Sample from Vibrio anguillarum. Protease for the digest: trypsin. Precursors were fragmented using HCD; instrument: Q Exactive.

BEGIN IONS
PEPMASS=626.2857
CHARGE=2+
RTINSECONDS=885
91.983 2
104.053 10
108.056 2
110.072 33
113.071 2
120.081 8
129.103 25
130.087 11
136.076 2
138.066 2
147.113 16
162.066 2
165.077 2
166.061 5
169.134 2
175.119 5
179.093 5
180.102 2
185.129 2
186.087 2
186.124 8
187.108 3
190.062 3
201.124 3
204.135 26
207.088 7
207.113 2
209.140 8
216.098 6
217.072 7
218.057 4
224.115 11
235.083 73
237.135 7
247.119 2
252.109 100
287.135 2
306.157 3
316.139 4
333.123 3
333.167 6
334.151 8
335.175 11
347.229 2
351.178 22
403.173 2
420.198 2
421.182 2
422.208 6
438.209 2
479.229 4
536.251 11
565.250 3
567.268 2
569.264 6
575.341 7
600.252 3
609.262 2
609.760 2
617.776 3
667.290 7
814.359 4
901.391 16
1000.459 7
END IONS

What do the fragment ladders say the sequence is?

Charge 2+ and m/z 626.2857 put the neutral mass of the precursor at 1250.557 Da.

y series, reading in from the C-terminus, initial value water plus a proton (19.018):
y1 147.113: +128.095 = K
y2 204.135: +57.022 = G
y3 335.175: +131.040 = M
y4 422.208: +87.033 = S
y5 479.229: +57.021 = G
y6 536.251: +57.022 = G
y7 667.290: +131.039 = M
y8 814.359: +147.069 = F
y9 901.391: +87.032 = S
y10 1000.459: +99.068 = V
Whole peptide (MH+) minus the last y ion: 251.11 = possibly H + N

From a start of one proton (1.007), the b ions read from the N-terminal end:
b2 252.109: +251.102 = possibly H + N
b3 351.178: +99.069 = V
b4 438.209: +87.031 = S

The steps fix [251.102]VSFMGGSMGK, where a mass stands for residues that they leave open.

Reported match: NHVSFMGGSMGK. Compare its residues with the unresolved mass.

NH weighs 251.102, for the gap of 251.102.
Peptide mass: 1250.554 Da (calculated).

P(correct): 0.99
Peak annotations:
252.109: b2+
235.083: b2-NH3+
110.072: imm(H)
204.135: y2+
129.103: y1-H2O+
351.178: b3+
147.113: y1+
901.391: y9+
536.251: y6+
130.087: y1-NH3+
335.175: y3+
224.115: a2+
104.053: imm(M)
186.124: y2-H2O+
334.151: y7++
120.081: imm(F)
209.140: int HV-CO
667.290: y7+
1000.459: y10+
237.135: int HV
569.264: y11++
422.208: y4+
333.167: b3-H2O+
479.229: y5+
814.359: y8+
617.776: parent-NH3++
333.123: int MGGS
187.108: y2-NH3+
421.182: b4-NH3+
420.198: b4-H2O+
567.268: b5-H2O+
438.209: b4+